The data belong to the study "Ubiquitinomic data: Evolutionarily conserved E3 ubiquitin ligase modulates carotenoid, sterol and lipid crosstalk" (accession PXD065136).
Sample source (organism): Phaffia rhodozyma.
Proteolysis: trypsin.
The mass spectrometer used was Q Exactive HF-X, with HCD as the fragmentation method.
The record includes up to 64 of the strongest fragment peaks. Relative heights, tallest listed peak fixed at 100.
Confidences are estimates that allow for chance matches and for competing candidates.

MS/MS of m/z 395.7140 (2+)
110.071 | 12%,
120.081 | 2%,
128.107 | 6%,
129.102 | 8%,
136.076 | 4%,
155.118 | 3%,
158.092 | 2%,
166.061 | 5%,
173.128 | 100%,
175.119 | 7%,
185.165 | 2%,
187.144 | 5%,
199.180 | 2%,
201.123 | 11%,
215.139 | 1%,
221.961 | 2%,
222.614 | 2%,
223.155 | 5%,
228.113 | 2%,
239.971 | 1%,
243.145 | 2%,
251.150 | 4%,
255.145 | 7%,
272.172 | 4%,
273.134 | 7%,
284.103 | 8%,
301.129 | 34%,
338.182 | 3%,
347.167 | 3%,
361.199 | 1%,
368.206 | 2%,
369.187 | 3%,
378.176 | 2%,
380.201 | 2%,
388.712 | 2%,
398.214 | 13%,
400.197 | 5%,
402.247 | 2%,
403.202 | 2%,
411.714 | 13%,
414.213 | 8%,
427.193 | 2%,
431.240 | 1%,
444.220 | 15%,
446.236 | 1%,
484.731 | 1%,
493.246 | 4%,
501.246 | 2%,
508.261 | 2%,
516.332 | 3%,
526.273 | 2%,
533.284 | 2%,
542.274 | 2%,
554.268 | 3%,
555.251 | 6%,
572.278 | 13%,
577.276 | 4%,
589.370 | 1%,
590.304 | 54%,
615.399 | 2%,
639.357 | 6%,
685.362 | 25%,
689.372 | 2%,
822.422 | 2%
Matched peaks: 175.119 is y1; 272.172 is y2; 533.284 is y4; 590.304 is y5; 689.372 is y6; 201.123 is b2; 158.092 is y1-17; 255.145 is y2-17; 368.206 is y3-18; 369.187 is y3-17; 501.246 is b5-18; 173.128 is a2; 120.081 is imm. F
Peptide: TVGFNPR
Match probability: 0.99
Theoretical neutral mass: 789.4133 Da; Backbone bonds with an ion: 5 of 6